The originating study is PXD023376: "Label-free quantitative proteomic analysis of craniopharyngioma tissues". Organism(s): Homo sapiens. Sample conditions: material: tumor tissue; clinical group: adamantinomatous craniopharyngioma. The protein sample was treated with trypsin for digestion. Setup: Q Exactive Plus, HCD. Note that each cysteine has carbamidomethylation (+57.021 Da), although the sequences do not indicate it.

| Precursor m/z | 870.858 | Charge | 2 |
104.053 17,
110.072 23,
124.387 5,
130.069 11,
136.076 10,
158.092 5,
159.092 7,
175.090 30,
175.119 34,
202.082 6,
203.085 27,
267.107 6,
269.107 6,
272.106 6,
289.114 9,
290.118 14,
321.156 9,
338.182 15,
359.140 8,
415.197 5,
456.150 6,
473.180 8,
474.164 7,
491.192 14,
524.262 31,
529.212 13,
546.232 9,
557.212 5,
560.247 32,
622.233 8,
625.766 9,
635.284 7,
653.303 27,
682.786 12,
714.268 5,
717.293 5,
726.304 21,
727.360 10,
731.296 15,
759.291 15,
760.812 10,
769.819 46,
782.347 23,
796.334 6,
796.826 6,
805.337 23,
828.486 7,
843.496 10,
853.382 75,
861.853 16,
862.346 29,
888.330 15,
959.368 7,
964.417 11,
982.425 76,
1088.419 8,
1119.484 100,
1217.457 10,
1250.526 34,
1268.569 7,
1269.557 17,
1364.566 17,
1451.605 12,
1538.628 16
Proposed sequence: MASSNMHEAEEWYR [confident]
Mods: none; Molecular formula: C73H105N21O25S2; Monoisotopic mass: 1739.7032 Da; Explained intensity: 89%; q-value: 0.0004; Organism: Homo sapiens; Termini: one end was not made by the enzyme
Annotation: 1119.48 [y8], 982.43 [y7], 853.38 [y6], 769.82 [y12^2+], 1250.53 [y9], 175.12 [y1], 560.25 [y8^2+], 524.26 [y3], 175.09 [a2], 862.35 [prec-NH3^2+], 203.09 [b2], 653.30 [y4], 110.07 [imm. H], 782.35 [y5], 805.34 [y13^2+], 726.30 [y11^2+], 104.05 [imm. M], 1364.57 [y10], 861.85 [prec-H2O^2+], 1538.63 [y12], 759.29 [b7], 338.18 [y2], 731.30 [a7], 888.33 [b8], 290.12 [b3], 491.19 [b5], 682.79 [y10^2+], 1451.61 [y11], 964.42 [y7-H2O], 1217.46 [b11], 760.81 [y12-H2O^2+], 136.08 [imm. Y], 289.11 [internal SSN], 321.16 [y2-NH3], 625.77 [y9^2+], 622.23 [b6], 473.18 [b5-H2O], 1088.42 [b10], 359.14 [b4-H2O], 959.37 [b9], 159.09 [imm. W], 474.16 [b5-NH3], 796.83 [y13-NH3^2+], 267.11 [internal HE], 269.11 [internal MH], 796.33 [y13-H2O^2+], 272.11 [b3-H2O], 202.08 [internal SN], 158.09 [y1-NH3], 717.29 [y11-H2O^2+]